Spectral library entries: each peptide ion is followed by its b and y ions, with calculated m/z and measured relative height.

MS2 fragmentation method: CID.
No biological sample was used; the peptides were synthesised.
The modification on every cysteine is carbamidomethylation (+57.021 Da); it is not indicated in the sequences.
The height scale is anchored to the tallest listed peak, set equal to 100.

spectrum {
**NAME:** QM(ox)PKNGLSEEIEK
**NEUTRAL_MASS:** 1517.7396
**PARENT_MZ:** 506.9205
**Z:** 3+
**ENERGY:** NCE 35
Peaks
#1 501.240		100.0 = b_9++
#2 501.249		100.0 = b_4
#3 622.303		27.3 = b_11++
#4 622.330		27.3 = y_11++
#5 734.357		26.1 = y_6
#6 367.682		7.0 = y_6++
#7 647.325		5.1 = y_5
#8 518.282		3.4 = y_4
#9 276.101		3.4 = b_2
#10 276.155		3.4 = y_2
#11 389.239		3.2 = y_3
#12 195.123		2.3 = y_3++
#13 393.202		1.8 = b_7++
#14 424.224		1.0 = y_7++
#15 695.848		0.8 = y_12++
#16 436.718		0.8 = b_8++
#17 147.113		0.8 = y_1
#18 847.441		0.6 = y_7
#19 785.397		0.6 = b_7
#20 672.313		0.6 = b_6
#21 686.824		0.6 = b_12++
#22 373.154		0.5 = b_3
#23 904.462		0.4 = y_8
#24 565.761		0.4 = b_10++
#25 615.292		0.4 = b_5
#26 308.150		0.3 = b_5++
#27 251.128		0.3 = b_4++
#28 324.166		0.3 = y_5++
#29 336.660		0.3 = b_6++
#30 1018.505		0.2 = y_9
#31 872.429		0.1 = b_8
}

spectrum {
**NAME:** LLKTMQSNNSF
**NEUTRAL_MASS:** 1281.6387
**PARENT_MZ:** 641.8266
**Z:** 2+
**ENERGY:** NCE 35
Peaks
#1 715.417		100.0 = b_6
#2 559.287		99.0 = b_10++
#3 568.236		68.3 = y_5
#4 928.383		62.1 = y_8
#5 1056.478		56.2 = y_9
#6 696.295		36.6 = y_6
#7 587.359		36.0 = b_5
#8 1030.535		26.0 = b_9
#9 802.449		19.8 = b_7
#10 916.492		18.0 = b_8
#11 585.285		17.9 = y_10++
#12 528.743		16.9 = y_9++
#13 253.118		13.0 = y_2
#14 355.270		12.8 = b_3
#15 227.175		12.4 = b_2
#16 481.204		11.4 = y_4
#17 515.771		11.0 = b_9++
#18 827.335		10.4 = y_7
#19 456.318		10.4 = b_4
#20 1117.567		7.1 = b_10
#21 367.161		7.1 = y_3
#22 1169.562		1.7 = y_10
#23 358.212		1.2 = b_6++
#24 294.183		0.5 = b_5++
}

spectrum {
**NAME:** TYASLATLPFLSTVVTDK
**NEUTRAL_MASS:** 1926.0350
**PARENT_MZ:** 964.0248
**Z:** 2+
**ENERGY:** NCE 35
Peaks
#1 1106.609		100.0 = y_10
#2 1320.741		12.8 = y_12
#3 1219.693		11.4 = y_11
#4 821.440		9.9 = b_8
#5 1391.778		9.8 = y_13
#6 749.404		4.5 = y_7
#7 662.372		3.2 = y_6
#8 862.488		2.9 = y_8
#9 708.356		2.2 = b_7
#10 462.256		2.0 = y_4
#11 1564.862		1.7 = b_15
#12 1265.678		1.6 = b_12
#13 607.309		1.4 = b_6
#14 561.324		1.4 = y_5
#15 1009.556		1.2 = y_9
#16 696.393		1.1 = y_13++
#17 536.271		1.1 = b_5
#18 363.187		1.0 = y_3
#19 1504.862		0.9 = y_14
#20 1178.646		0.7 = b_11
#21 831.969		0.7 = y_16++
#22 1465.794		0.7 = b_14
#23 1780.937		0.6 = b_17
#24 1065.562		0.5 = b_10
#25 918.493		0.5 = b_9
#26 1366.725		0.5 = b_13
#27 796.451		0.4 = y_15++
#28 1591.894		0.4 = y_15
#29 1665.910		0.4 = b_16
#30 423.187		0.4 = b_4
#31 1662.931		0.2 = y_16
#32 752.935		0.1 = y_14++
#33 336.155		0.1 = b_3
#34 505.282		0.1 = y_9++
}

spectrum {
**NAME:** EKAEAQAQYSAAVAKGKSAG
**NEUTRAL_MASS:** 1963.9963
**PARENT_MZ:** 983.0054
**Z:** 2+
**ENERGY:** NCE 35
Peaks
#1 945.489		100.0 = b_19++
#2 854.437		70.7 = y_18++
#3 946.532		68.6 = y_11
#4 909.971		58.2 = b_18++
#5 618.357		55.7 = y_7
#6 1308.691		52.9 = y_14
#7 866.455		46.8 = b_17++
#8 918.484		45.5 = y_19++
#9 1109.595		43.0 = y_12
#10 419.225		38.1 = y_5
#11 1347.654		35.2 = b_13
#12 1237.654		32.9 = y_13
#13 717.425		31.5 = y_8
#14 1507.786		30.4 = y_16
#15 547.320		30.4 = y_6
#16 788.462		29.7 = y_9
#17 709.849		24.9 = b_14++
#18 1418.691		24.0 = b_14
#19 1019.479		20.5 = b_9
#20 1248.585		20.3 = b_12
#21 859.500		19.1 = y_10
#22 1546.786		18.7 = b_15
#23 728.357		15.0 = b_7
#24 619.330		15.0 = y_13++
#25 657.320		13.6 = b_6
#26 1177.548		13.4 = b_11
#27 1603.807		11.4 = b_16
#28 754.397		11.1 = y_16++
#29 773.897		10.8 = b_15++
#30 1436.749		10.7 = y_15
#31 856.416		10.0 = b_8
#32 329.182		8.2 = b_3
#33 802.407		7.5 = b_16++
#34 555.301		7.3 = y_12++
#35 458.225		7.1 = b_4
#36 674.331		4.8 = b_13++
#37 529.262		4.6 = b_5
#38 1106.511		4.2 = b_10
#39 362.203		3.9 = y_4
#40 654.849		3.2 = y_14++
#41 589.278		3.1 = b_11++
#42 1636.829		2.8 = y_17
#43 1707.866		2.7 = y_18
}

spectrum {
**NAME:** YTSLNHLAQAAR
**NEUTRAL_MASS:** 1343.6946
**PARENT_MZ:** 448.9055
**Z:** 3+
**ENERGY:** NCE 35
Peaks
#1 591.323		100.0 = y_11++
#2 265.118		60.8 = b_2
#3 516.289		26.8 = y_5
#4 317.193		7.6 = y_3
#5 415.214		6.8 = b_7++
#6 629.373		6.6 = y_6
#7 440.741		6.2 = y_8++
#8 383.720		4.7 = y_7++
#9 175.119		4.3 = y_1
#10 315.190		3.0 = y_6++
#11 246.156		2.8 = y_2
#12 716.336		2.6 = b_6
#13 514.762		2.0 = b_9++
#14 766.432		1.7 = y_7
#15 358.672		1.4 = b_6++
#16 223.130		1.4 = y_4++
#17 550.280		1.2 = b_10++
#18 352.150		1.0 = b_3
#19 465.234		0.9 = b_4
#20 900.457		0.8 = b_8
#21 579.277		0.7 = b_5
#22 880.475		0.5 = y_8
#23 159.100		0.5 = y_3++
#24 585.799		0.4 = b_11++
#25 829.420		0.4 = b_7
#26 445.252		0.1 = y_4
#27 1028.516		0.1 = b_9
#28 993.559		0.1 = y_9
#29 1170.590		0.1 = b_11
}

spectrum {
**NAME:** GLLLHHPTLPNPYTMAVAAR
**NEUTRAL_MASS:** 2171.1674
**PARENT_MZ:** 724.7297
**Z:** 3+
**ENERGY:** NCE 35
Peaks
#1 595.803		100.0 = y_11++
#2 982.583		82.9 = b_9
#3 979.503		76.9 = y_9
#4 597.343		60.3 = b_11++
#5 490.255		40.5 = y_9++
#6 719.387		38.9 = y_7
#7 618.339		25.1 = y_6
#8 1193.679		23.0 = b_11
#9 487.299		19.7 = y_5
#10 645.870		18.9 = b_12++
#11 888.454		18.6 = y_16++
#12 878.964		18.2 = b_16++
#13 671.399		17.1 = b_6
#14 1190.599		14.8 = y_11
#15 652.345		14.2 = y_12++
#16 777.925		14.1 = b_14++
#17 751.395		13.4 = y_14++
#18 491.795		12.7 = b_9++
#19 416.262		11.7 = y_4
#20 944.996		11.0 = y_17++
#21 882.450		10.0 = y_8
#22 928.498		9.3 = b_17++
#23 819.925		8.8 = y_15++
#24 843.445		8.2 = b_15++
#25 869.499		6.5 = b_8
#26 1001.538		6.4 = y_18++
#27 1093.546		6.3 = y_10
#28 540.322		5.6 = b_10++
#29 317.193		5.4 = y_3
#30 534.340		4.8 = b_5
#31 964.017		3.4 = b_18++
#32 435.253		3.1 = b_8++
#33 284.197		3.1 = b_3
#34 547.277		2.7 = y_10++
#35 999.535		2.2 = b_19++
#36 1501.783		1.8 = y_14
#37 246.156		1.6 = y_2
#38 397.281		1.4 = b_4
#39 1303.683		0.8 = y_12
#40 1453.795		0.6 = b_13
#41 384.729		0.4 = b_7++
#42 1079.636		0.4 = b_10
#43 1404.730		0.3 = y_13
#44 441.729		0.2 = y_8++
#45 336.203		0.2 = b_6++
#46 1554.843		0.2 = b_14
#47 244.153		0.1 = y_5++
}

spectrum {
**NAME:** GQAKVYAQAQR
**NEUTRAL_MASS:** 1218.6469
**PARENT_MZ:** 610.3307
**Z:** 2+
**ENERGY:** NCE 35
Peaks
#1 736.374		100.0 = y_6
#2 835.442		67.5 = y_7
#3 484.288		34.2 = b_5
#4 573.310		29.4 = y_5
#5 517.791		27.7 = y_9++
#6 482.272		20.2 = y_8++
#7 502.273		10.9 = y_4
#8 257.124		10.8 = b_3
#9 963.537		9.5 = y_8
#10 1034.574		9.2 = y_9
#11 385.219		7.3 = b_4
#12 647.351		7.3 = b_6
#13 374.215		6.4 = y_3
#14 186.087		4.7 = b_2
#15 718.388		4.5 = b_7
#16 846.447		2.8 = b_8
#17 1045.542		2.6 = b_10
#18 303.178		2.5 = y_2
#19 917.484		1.6 = b_9
#20 581.820		1.0 = y_10++
#21 175.119		1.0 = y_1
#22 418.225		0.3 = y_7++
#23 523.275		0.3 = b_10++
#24 459.246		0.1 = b_9++
#25 324.179		0.1 = b_6++
#26 287.159		0.1 = y_5++
}